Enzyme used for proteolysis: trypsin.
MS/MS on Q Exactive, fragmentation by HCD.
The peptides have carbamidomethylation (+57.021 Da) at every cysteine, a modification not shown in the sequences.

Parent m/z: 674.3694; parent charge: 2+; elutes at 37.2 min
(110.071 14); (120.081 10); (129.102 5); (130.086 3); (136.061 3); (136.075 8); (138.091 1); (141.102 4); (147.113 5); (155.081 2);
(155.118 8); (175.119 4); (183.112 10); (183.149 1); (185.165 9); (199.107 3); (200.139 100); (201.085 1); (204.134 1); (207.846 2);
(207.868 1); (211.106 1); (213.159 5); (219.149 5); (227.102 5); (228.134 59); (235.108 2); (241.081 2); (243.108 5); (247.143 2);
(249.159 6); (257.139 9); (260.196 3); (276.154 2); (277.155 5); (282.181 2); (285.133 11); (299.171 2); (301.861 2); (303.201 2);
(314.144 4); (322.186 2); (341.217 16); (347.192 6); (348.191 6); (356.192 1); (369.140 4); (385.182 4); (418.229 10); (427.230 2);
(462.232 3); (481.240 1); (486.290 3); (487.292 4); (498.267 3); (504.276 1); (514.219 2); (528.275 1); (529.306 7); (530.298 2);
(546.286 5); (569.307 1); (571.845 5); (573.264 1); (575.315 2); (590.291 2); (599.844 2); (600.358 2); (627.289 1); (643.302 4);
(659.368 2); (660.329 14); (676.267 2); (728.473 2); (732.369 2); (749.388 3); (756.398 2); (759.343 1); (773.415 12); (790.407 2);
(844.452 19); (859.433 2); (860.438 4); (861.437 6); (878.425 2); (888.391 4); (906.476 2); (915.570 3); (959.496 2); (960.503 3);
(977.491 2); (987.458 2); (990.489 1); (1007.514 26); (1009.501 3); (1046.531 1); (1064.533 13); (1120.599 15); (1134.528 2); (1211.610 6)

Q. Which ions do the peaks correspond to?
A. 200.139 (a2), 228.134 (b2), 1007.514 (y9), 844.452 (y8), 341.217 (b3), 1120.599 (y10), 660.329 (y6), 773.415 (y7), 418.229 (y4), 136.075 (imm. Y), 348.191 (IYA internal), 249.159 (IY-CO internal), 347.192 (y3), 277.155 (IY internal), 147.113 (y1), 546.286 (y5), 129.102 (y1-H2O), 243.108 (NQ internal), 314.144 (NQA internal), 643.302 (y6-NH3), 385.182 (NQAA internal), 130.086 (y1-NH3), 462.232 (YAIN internal), 276.154 (y2), 235.108 (YA internal), 427.230 (AINQ internal), 299.171 (AIN internal), 575.315 (b5), 201.085 (AE internal), 990.489 (y9-NH3), 504.276 (b4), 528.275 (y5-H2O), 211.106 (b2-NH3), 356.192 (INQ internal)

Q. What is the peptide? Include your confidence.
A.
- NIIYAINQAAEK: firm, 99%

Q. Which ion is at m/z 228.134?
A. At m/z 228.134: b2, corresponding to the first 2 residues (NI), charge 1+.

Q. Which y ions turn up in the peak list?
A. y1, y2, y3, y4, y5, y6, y7, y8, y9 and y10.